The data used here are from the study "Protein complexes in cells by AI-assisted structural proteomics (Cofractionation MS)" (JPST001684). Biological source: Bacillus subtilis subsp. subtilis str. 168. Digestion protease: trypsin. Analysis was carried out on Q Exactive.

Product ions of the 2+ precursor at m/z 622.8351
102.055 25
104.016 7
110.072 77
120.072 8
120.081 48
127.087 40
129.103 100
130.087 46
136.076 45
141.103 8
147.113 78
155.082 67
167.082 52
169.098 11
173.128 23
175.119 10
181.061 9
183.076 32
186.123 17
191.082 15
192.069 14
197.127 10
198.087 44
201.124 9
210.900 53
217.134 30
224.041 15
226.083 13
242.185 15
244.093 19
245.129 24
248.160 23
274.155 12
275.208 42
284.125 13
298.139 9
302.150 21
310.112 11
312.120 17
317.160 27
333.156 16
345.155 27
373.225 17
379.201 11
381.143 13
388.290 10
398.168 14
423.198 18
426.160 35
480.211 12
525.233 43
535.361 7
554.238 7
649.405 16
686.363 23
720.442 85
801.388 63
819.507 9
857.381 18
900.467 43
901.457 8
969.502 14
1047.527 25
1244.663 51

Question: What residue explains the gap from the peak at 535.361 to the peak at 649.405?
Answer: Measured gap 114.044 versus residue mass 114.043: a match to asparagine (N).

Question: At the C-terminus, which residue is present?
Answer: Lysine, i.e. K.

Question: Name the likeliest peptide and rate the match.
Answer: [-17.0265]-QAENVANFLKK
Confidence in the match: firm, 99%
Next best: none close

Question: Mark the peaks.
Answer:
147.113	y1 +K
275.208	y2 +K
388.290	y3 +L
535.361	y4 +F
649.405	y5 +N
720.442	y6 +A
819.507	y7 +V
183.076	b2 +[-17.0265]-QA
312.120	b3 +E
426.160	b4 +N
525.233	b5 +V
857.381	b8 +ANF
129.103	y1-H2O
130.087	y1-NH3
155.082	a2
284.125	a3
398.168	a4
1244.663	prec
333.156	internal ANF
102.055	immonium E
120.081	immonium F

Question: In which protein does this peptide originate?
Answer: Single-stranded DNA-binding protein A (ssbA, P37455), residues 57 to 67.